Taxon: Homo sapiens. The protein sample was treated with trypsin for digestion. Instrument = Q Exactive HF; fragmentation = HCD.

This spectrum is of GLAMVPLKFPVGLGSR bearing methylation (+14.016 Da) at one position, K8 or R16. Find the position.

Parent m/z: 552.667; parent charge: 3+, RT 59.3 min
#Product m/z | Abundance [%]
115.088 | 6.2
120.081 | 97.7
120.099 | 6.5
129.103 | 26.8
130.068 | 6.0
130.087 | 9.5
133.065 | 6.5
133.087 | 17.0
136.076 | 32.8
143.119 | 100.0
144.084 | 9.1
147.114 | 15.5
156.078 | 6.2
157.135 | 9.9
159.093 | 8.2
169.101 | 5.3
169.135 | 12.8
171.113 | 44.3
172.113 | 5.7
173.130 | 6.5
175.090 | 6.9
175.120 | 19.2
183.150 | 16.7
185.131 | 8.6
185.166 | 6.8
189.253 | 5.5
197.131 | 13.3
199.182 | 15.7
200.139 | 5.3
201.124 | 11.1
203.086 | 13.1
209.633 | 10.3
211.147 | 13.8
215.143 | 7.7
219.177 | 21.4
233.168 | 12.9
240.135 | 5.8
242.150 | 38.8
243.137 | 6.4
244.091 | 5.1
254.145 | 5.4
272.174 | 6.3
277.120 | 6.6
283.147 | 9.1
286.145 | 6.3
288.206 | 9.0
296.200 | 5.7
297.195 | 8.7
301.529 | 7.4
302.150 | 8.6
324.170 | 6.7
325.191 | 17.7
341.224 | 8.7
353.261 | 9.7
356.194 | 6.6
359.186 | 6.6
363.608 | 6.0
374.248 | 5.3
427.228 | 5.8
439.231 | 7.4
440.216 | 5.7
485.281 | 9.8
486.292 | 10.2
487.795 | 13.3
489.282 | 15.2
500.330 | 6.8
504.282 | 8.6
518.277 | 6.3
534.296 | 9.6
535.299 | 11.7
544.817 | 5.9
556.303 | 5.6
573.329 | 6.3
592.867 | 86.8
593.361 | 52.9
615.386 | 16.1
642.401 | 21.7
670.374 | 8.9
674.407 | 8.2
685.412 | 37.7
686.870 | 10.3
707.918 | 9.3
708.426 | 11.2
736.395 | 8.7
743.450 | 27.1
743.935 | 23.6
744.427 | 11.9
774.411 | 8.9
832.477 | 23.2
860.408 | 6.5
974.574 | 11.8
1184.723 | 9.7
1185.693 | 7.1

With the modification on K8 there is a fit to y1 at 175.120, y7 at 685.412 and y8 at 832.477; with it on R16 there is not. The answer is K8, corresponding to GLAMVPLK[Methyl]FPVGLGSR.

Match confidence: 90%
Annotation:
120.081,imm(F)
143.119,a2
157.135,internal-LA-CO
169.135,internal-VP-CO
171.113,b2
175.090,internal-AM-CO
175.120,y1
183.150,internal-PL-CO
185.131,internal-LA
197.131,internal-VP
203.086,internal-AM
211.147,internal-PL
242.150,b3
302.150,y3-NH3
486.292,b9++
487.795,y9++
489.282,y5
500.330,internal-PLK[Methyl]F
592.867,y11++
642.401,y12++
685.412,y7
707.918,y13++
708.426,y13++ 13C
743.450,y14++
832.477,y8
974.574,y9
1184.723,y11